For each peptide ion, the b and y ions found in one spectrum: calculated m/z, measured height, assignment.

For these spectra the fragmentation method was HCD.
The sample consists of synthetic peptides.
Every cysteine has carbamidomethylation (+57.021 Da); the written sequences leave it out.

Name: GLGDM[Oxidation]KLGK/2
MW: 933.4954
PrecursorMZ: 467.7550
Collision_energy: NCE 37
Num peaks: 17
147.113 30 y1
171.113 100 b2
204.134 75 y2
228.134 11 b3
296.678 23 y5^2
317.218 60 y3
343.161 3 b4
354.191 13 y6^2
382.702 36 y7^2
439.244 10 y8^2
445.313 32 y4
490.197 2 b5
592.349 29 y5
618.292 11 b6
707.376 10 y6
731.376 2 b7
764.397 64 y7

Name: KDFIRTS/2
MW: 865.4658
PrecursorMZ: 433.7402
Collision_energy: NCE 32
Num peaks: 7
207.098 2 y2
244.129 4 b2
363.199 7 y3
476.283 14 y4
504.282 1 b4
623.351 55 y5
738.378 100 y6

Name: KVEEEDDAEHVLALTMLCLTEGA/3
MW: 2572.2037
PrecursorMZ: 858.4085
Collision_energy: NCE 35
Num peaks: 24
147.076 21 y2
228.171 5 b2
276.119 15 y3
357.213 6 b3
377.167 19 y4
490.251 5 y5
591.749 66 b10^2
615.298 3 b5
641.283 55 b11^2
650.281 5 y6
697.825 56 b12^2
730.325 5 b6
733.344 100 b13^2
763.365 3 y7
789.886 60 b14^2
840.410 87 b15^2
845.352 8 b7
905.930 37 b16^2
962.472 35 b17^2
1042.487 13 b18^2
1045.432 16 b9
1182.491 5 b10
1281.559 5 b11
1394.643 3 b12

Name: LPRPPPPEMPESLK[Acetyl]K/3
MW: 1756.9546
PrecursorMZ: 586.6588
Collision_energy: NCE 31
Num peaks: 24
147.113 6 y1
232.653 21 b4^2
281.179 33 b5^2
317.218 20 y2
329.705 28 b6^2
367.245 6 b3
372.219 70 y6^2
378.232 4 b7^2
430.302 4 y3
437.739 11 y7^2
442.753 27 b8^2
464.298 6 b4
508.273 5 b9^2
517.334 23 y4
599.313 4 y10^2
646.377 16 y5
658.404 3 b6
743.430 100 y6
822.943 14 y14^2
874.470 28 y7
884.499 92 b8
1003.513 6 y8
1015.539 29 b9
1100.566 21 y9

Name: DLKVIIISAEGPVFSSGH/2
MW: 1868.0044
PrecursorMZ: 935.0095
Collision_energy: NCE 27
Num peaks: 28
156.077 26 y1
213.098 9 y2
229.118 3 b2
300.130 9 y3
357.213 26 b3
387.162 20 y4
456.282 93 b4
534.231 23 y5
569.366 76 b5
682.450 62 b6
730.352 19 y7
787.373 63 y8
795.534 42 b7
820.954 21 y16^2
877.496 12 y17^2
882.566 17 b8
916.416 30 y9
953.603 10 b9
987.453 44 y10
1074.485 100 y11
1082.646 17 b10
1139.667 6 b11
1187.569 64 y12
1300.653 46 y13
1335.788 4 b13
1413.737 26 y14
1482.857 3 b14
1512.806 4 y15

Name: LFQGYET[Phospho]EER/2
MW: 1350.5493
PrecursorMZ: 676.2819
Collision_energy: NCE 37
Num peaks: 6
175.119 100 y1
261.160 53 b2
304.162 86 y2
433.204 51 y3
906.324 17 y6
963.346 39 y7

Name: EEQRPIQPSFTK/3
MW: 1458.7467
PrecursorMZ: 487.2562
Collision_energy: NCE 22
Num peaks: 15
248.160 2 y2
259.092 2 b2
290.160 16 y5^2
354.190 36 y6^2
395.229 2 y3
441.227 5 b7^2
459.258 3 y8^2
482.261 3 y4
537.309 18 y9^2
579.314 100 y5
601.338 24 y10^2
665.859 3 y11^2
707.372 9 y6
753.389 2 b6
917.509 1 y8

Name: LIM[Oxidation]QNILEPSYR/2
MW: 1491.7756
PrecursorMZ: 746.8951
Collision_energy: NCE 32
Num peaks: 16
175.119 10 y1
227.175 18 b2
338.182 3 y2
374.211 15 b3
425.214 3 y3
502.269 3 b4
522.267 100 y4
616.312 14 b5
633.811 4 y10^2
651.310 33 y5
729.396 10 b6
764.394 64 y6
877.478 24 y7
991.521 35 y8
1119.579 28 y9
1266.615 12 y10

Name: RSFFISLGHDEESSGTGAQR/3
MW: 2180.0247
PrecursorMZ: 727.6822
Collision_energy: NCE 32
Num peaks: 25
175.119 24 y1
431.236 11 y4
523.283 45 b9^2
538.277 17 b4
580.796 86 b10^2
589.305 34 y6
637.274 39 y12^2
645.317 46 b11^2
651.361 41 b5
665.785 20 y13^2
676.337 42 y7
709.839 55 b12^2
738.393 28 b6
753.355 24 b13^2
763.369 75 y8
765.843 13 y15^2
851.477 32 b7
875.905 9 b16^2
892.412 42 y9
908.499 100 b8
939.935 19 b18^2
1021.454 51 y10
1136.481 82 y11
1273.540 9 y12
1330.562 11 y13

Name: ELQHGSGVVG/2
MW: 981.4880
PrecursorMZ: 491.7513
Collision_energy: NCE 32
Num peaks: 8
175.108 52 y2
371.193 2 b3
404.701 2 b8^2
508.251 10 b4
565.273 8 b5
652.305 6 b6
709.326 62 b7
808.395 100 b8

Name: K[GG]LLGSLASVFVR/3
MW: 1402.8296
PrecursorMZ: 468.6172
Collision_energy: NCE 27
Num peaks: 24
175.119 6 y1
260.666 6 y4^2
274.187 9 y2
304.182 5 y5^2
307.187 1 b5^2
339.700 2 y6^2
356.229 6 b2
363.729 2 b6^2
399.248 3 b7^2
421.256 86 y3
442.764 4 b8^2
468.269 4 y9^2
469.313 10 b3
520.324 35 y4
526.335 5 b4
607.356 100 y5
613.367 47 b5
678.393 45 y6
726.451 51 b6
791.477 3 y7
797.488 17 b7
884.520 11 b8
935.531 2 y9
983.588 2 b9

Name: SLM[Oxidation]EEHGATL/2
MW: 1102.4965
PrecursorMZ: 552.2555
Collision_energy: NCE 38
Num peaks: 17
132.102 79 y1
201.123 99 b2
233.150 100 y2
348.159 22 b3
372.155 3 b6^2
400.666 8 b7^2
452.197 6 y8^2
477.201 7 b4
498.267 92 y5
606.244 4 b5
627.310 21 y6
743.303 11 b6
756.352 34 y7
800.324 32 b7
871.361 24 b8
903.388 53 y8
972.409 4 b9